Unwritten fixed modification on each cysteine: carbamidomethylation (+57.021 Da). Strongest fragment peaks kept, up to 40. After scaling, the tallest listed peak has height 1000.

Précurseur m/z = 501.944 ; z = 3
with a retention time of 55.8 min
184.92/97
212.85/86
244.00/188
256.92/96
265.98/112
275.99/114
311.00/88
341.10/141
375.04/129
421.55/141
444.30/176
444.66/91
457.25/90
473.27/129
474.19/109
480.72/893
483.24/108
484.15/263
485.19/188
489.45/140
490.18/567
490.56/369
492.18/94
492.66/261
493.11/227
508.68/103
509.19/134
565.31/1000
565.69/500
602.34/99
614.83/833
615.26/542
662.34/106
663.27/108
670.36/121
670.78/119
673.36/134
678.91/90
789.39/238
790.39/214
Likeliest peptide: M(ox)QVIETLAEGLKR
Estimated probability: 99%
Modified residues: oxidation on M1
Precursor neutral mass: 1502.810 Da
Order not fixed by the main ion series: T6-L7, G10-R13
Explained peaks: 565.31 [y10^2], 614.83 [y11^2], 444.30 [y8^2], 509.19 [y9^2], 673.36 [y6], 473.27 [y4], 375.04 [b3], 275.99 [b2], 602.34 [y5], 678.91 [y12^2]

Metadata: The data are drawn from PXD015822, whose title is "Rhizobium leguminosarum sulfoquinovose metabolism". The sample is from Rhizobium cf. leguminosarum. Experimental condition: material: whole cell lysate; treatment: sulfoquinovose. The peptides result from digestion with trypsin. Spectra from LTQ Orbitrap Elite, fragmentation method CID. Fragments were measured at unit resolution, so match them within 0.5 m/z.